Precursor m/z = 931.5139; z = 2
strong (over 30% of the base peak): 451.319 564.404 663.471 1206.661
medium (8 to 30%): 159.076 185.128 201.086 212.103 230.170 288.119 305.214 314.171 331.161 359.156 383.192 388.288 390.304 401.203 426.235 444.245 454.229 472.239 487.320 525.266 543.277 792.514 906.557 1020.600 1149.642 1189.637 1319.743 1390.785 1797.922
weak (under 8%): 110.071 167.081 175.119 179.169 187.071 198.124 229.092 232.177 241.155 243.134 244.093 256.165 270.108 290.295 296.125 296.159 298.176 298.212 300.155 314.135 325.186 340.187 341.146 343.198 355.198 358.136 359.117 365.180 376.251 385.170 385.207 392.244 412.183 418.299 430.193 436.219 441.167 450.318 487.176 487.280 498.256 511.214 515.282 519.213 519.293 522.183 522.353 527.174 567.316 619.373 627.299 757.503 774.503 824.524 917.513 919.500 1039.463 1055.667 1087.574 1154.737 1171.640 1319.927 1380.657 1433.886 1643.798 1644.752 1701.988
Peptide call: ASAELALGENNEVLK[TMTpro] [0.98]
Molecular formula: C74[13C]7H137N19[15N]2O28
Theoretical neutral mass: 1861.0117 Da
Mass error: +0.8 ppm
Bonds covered: 12 of 14
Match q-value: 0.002
From protein: Aspartate aminotransferase, mitochondrial (Got2, P05202)
Residues: 108-122
Protein's organism: Mus musculus
Neutral mass: 1861.013 Da
Assigned peaks:
b_2	159.076
internal LA	185.128
internal GE	187.071
internal AE	201.086
b_3-H2O	212.103
internal NN	229.092
internal EL	243.134
internal EN	244.093
internal SAE-H2O	270.108
internal SAE	288.119
internal AEL-H2O	296.159
internal LAL	298.212
internal LGE	300.155
whole tag	305.214
internal AEL	314.171
a_4	331.161
b_4-H2O	341.146
internal ENN	358.136
b_4	359.156
internal AELA	385.207
internal SAEL	401.203
a_5	444.245
y_1	451.319
b_5-H2O	454.229
b_5	472.239
internal ENNE	487.176
a_6	515.282
b_6-H2O	525.266
b_6	543.277
y_2	564.404
y_3	663.471
y_4-H2O	774.503
y_4	792.514
y_5	906.557
y_6	1020.600
y_7	1149.642
y_8-NH3	1189.637
y_8	1206.661
y_9	1319.743
y_10	1390.785

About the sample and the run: The biological material was derived from Mus musculus. Sample details: strain: C57BL/6J; genotype: wild type; mixed in run: ages 6, 15, 24 and 30 months. Digested with trypsin. The spectra were recorded on Orbitrap Fusion Lumos.